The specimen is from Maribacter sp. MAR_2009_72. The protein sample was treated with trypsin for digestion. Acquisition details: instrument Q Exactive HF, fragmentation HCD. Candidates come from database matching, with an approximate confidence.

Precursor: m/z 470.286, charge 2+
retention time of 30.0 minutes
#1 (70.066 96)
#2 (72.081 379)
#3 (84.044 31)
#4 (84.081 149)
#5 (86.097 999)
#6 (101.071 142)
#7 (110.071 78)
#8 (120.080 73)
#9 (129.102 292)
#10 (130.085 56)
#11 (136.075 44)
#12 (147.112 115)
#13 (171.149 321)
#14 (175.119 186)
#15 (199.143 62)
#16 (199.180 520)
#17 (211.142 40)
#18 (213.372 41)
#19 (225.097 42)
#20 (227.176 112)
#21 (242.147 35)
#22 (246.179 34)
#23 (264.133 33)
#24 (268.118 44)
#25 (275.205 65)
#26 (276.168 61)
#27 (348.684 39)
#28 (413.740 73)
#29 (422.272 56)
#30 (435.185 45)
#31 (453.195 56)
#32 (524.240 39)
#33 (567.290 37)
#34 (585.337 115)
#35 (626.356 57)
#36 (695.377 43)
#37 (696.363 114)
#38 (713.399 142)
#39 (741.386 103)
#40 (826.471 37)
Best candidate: LLQYFKK
Estimated confidence: 99%
Formula: C47H74N10O10; Intensity explained: 66%; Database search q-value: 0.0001; Protein: Glucose-6-phosphate isomerase (pgi, A0A1H4KFU8)
Ion assignments: y1 (147.112); y2 (275.205); y3 (422.272); y4 (585.337); y5 (713.399); y6 (826.471); y6++ (413.740); b2 (227.176); y1-H2O (129.102); y1-NH3 (130.085); y5-NH3 (696.363); y5-NH3++ (348.684); a2 (199.180); int. LQ (242.147); int. FK (276.168); int. QYFK (567.290); imm. Q-NH3 (84.044); imm. K-NH3 (84.081); imm. L/I (86.097); imm. Q (101.071); imm. F (120.080); imm. Y (136.075)